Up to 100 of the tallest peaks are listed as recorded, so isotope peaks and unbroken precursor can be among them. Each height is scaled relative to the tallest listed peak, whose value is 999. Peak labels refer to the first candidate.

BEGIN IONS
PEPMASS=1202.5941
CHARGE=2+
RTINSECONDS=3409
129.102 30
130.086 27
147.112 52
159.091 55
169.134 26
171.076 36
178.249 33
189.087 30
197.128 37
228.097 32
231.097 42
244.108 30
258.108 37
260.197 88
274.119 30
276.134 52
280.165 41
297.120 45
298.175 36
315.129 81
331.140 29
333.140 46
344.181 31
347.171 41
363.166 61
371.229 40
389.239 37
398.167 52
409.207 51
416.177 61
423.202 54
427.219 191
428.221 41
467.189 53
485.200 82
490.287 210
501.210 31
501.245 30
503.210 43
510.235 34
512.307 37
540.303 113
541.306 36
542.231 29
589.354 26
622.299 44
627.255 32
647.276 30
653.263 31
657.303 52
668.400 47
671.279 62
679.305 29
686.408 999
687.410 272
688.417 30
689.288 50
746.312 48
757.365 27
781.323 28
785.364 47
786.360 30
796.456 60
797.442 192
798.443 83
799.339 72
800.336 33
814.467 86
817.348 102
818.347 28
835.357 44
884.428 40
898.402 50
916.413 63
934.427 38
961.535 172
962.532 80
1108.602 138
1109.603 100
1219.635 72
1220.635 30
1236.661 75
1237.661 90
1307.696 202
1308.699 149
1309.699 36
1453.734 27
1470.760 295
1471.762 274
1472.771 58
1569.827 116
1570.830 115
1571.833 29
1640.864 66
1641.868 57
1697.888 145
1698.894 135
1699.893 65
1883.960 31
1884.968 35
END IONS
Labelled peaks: y1 +K (147.112), y2 +I (260.197), y3 +E (389.239), y4 +T (490.287), y5 +V (589.354), y6 +P (686.408), y7 +Q (814.467), y8 +F (961.535), y9 +F (1108.602), y10 +Q (1236.661), y11 +A (1307.696), y12 +Y (1470.760), y13 +V (1569.827), y14 +A (1640.864), y15 +G (1697.888), y16 +W (1883.960), b2 +TS (189.087), b4 +SG (333.140), b9 (835.357), b10 +V (934.427), y1-H2O (129.102), y1-NH3 (130.086), y3-H2O (371.229), y6-H2O (668.400), y7-H2O (796.456), y7-NH3 (797.442), y10-NH3 (1219.635), y12-NH3 (1453.734), b2-H2O (171.076), b3-H2O (258.108), b4-H2O (315.129), b5-H2O (416.177), b6-H2O (503.210), b7-H2O (689.288), b8-H2O (746.312), b9-H2O (817.348), b10-H2O (916.413), int PV-CO (169.134), int PV (197.128), int TE (231.097), int WG (244.108), int SW (274.119), int QF (276.134), int PVT-H2O (280.165), int PVT (298.175), int SWG (331.140), int TEI (344.181), int AQF (347.171), int YAQ (363.166), int QFF (423.202), int PVTE (427.219), int YAQF (510.235), int PVTEI (540.303), W immonium (159.091), int PVTE 13C (428.221), int PVTEI 13C (541.306), y6 13C (687.410), y6 13C2 (688.417), y7-NH3 13C (798.443), b9-H2O 13C (818.347), y8 13C (962.532), y9 13C (1109.603), y10-NH3 13C (1220.635), y10 13C (1237.661), y11 13C (1308.699), y11 13C2 (1309.699), y12 13C (1471.762), y12 13C2 (1472.771), y13 13C (1570.830), y13 13C2 (1571.833), y14 13C (1641.868), y15 13C (1698.894), y15 13C2 (1699.893), y16 13C (1884.968)
Matches: {"TSSGTSWGAVYAQFFQPVTEIK": "99%"}
Elemental formula: C111H162N26O34
Theoretical neutral mass: 2403.1747 Da
Error: -0.4 ppm
Share of listed intensity explained: 86%
Bonds covered: 18 of 21
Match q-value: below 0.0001
Order taken from the database: T1-S2, S3-G4, T5-S6

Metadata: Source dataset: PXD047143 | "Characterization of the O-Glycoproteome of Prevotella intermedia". The sample material stems from Prevotella intermedia ATCC 25611 = DSM 20706. Protease for the digest: trypsin. Run on Orbitrap Fusion Lumos.